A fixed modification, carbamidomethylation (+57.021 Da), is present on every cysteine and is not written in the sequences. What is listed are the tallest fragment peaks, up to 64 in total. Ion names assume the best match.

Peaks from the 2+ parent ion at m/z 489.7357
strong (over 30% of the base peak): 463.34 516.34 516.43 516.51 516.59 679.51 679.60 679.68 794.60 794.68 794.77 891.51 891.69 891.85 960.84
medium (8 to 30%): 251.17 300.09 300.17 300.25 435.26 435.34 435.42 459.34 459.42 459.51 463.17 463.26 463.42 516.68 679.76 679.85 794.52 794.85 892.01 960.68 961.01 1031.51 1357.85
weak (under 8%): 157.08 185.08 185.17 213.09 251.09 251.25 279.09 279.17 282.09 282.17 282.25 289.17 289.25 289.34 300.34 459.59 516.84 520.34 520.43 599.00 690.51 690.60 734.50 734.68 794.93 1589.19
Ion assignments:
y2: 289.25
y4: 459.42
y5: 516.51
y6: 679.60
y7: 794.68
y8: 891.69
b2: 185.08
b3: 300.17
b4: 463.34
b5: 520.43
b7: 690.60
b3-H2O: 282.17
a4: 435.34
Possible identities:
  SPDYGGLNR: fairly confident
Molecular formula: C41H63N13O15 | Precursor error: +0.2 ppm | Share of listed intensity explained: 30% | Backbone bonds with an ion: 6 of 8 | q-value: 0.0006 | Specificity: one end was not made by the enzyme

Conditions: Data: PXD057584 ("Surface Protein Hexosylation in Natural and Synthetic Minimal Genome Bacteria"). Species in the dataset: Mycoplasmoides genitalium G37 and Mycoplasma mycoides subsp. capri str. GM12. Experimental condition: strain: JCVI-Syn3A; material: membrane-enriched cell fraction; genotype: synthetic minimal genome; medium: SP4 medium with 3 mg/mL maltose; time: stationary phase; extract: trypsin/Lys-C digest, C18 cleanup. Proteins were cut into peptides with trypsin. The measurements were made on LTQ Orbitrap Velos Pro. Low-resolution MS/MS; allow 0.5 m/z on fragment masses.